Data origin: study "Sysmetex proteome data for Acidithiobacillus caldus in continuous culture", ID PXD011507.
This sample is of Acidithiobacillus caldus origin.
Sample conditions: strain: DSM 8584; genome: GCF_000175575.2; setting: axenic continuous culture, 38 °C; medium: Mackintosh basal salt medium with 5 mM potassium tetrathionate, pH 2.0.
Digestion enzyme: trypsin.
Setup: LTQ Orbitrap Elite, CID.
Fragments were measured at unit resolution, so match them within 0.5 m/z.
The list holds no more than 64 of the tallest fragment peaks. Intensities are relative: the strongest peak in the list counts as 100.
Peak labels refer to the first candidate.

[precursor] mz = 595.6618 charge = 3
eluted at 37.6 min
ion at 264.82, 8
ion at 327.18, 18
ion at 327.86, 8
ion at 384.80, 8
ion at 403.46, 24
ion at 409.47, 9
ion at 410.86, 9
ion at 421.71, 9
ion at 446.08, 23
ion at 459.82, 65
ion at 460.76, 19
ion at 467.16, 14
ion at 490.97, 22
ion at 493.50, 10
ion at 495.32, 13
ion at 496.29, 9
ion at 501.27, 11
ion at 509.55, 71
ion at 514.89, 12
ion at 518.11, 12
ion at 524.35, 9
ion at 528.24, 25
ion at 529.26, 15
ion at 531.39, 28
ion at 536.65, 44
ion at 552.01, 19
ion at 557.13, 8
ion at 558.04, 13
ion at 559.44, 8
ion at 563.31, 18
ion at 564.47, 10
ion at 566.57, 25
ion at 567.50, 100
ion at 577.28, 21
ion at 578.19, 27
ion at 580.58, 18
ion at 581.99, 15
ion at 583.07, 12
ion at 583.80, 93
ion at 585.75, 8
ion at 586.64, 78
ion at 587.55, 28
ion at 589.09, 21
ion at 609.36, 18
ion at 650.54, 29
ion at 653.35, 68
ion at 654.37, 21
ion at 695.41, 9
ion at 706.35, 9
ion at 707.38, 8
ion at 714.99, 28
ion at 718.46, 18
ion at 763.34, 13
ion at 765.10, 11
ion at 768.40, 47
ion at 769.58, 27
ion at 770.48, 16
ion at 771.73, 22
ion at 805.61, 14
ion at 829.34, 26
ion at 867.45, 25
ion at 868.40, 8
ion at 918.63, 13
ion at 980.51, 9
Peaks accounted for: [(653.35, "y7+"), (768.40, "y8+ +D"), (384.80, "y8++"), (867.45, "y9+ +V"), (980.51, "y10+ +I"), (490.97, "y10++"), (589.09, "y12++ +PV"), (609.36, "b5+"), (706.35, "b6+ +P"), (805.61, "b7+ +V"), (403.46, "b7++"), (918.63, "b8+ +I"), (459.82, "b8++"), (509.55, "b9++ +V"), (654.37, "y7+ isotope"), (769.58, "y8+ isotope"), (868.40, "y9+ isotope")]
Proposed peptide: KETHLPVIVDPSHAGGK
Confidence: confident, 99%
Modifications: none
Monoisotopic mass: 1783.9581 Da
Precursor mass error: +3.1 ppm
Explained intensity: 32%
Species: Acidithiobacillus caldus
Precursor neutral mass: 1783.964 Da